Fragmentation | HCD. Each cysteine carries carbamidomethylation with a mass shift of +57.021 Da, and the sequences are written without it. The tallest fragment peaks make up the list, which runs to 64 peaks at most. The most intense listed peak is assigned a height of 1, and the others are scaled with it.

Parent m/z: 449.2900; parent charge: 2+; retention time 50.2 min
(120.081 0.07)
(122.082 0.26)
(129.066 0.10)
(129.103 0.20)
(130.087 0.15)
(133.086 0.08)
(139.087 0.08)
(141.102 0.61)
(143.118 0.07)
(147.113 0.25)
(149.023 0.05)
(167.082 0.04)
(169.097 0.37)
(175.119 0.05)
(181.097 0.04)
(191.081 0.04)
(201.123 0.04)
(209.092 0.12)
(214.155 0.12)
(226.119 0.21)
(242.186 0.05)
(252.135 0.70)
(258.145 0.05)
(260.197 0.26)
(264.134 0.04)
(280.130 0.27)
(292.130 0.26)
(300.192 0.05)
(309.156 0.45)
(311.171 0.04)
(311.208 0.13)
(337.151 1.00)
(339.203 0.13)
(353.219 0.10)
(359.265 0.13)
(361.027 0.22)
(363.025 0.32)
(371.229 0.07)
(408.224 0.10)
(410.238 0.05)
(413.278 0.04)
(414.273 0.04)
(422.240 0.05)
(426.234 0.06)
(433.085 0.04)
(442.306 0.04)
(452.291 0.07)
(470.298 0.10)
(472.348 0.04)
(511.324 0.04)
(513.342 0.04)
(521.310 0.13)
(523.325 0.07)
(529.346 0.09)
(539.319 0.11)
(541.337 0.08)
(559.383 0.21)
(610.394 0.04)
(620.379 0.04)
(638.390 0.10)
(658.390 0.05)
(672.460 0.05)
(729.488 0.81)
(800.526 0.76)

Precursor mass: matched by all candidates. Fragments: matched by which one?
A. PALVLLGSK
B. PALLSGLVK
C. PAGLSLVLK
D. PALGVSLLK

C, which is PAGLSLVLK. The b and y ion matches total 4 for A, 6 for B, 14 for C and 8 for D.

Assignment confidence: fairly high
Peaks accounted for: 147.113: y1, 260.197: y2, 359.265: y3, 472.348: y4, 559.383: y5, 672.460: y6, 729.488: y7, 800.526: y8, 169.097: b2, 226.119: b3, 339.203: b4, 426.234: b5, 539.319: b6, 638.390: b7, 129.103: y1-H2O, 130.087: y1-NH3, 242.186: y2-H2O, 408.224: b5-H2O, 521.310: b6-H2O, 620.379: b7-H2O, 141.102: a2, 311.208: a4, 511.324: a6, 610.394: a7, 129.066: int. AG, 201.123: int. LS, 258.145: int. GLS, 300.192: int. SLV, 371.229: int. GLSL, 413.278: int. LSLV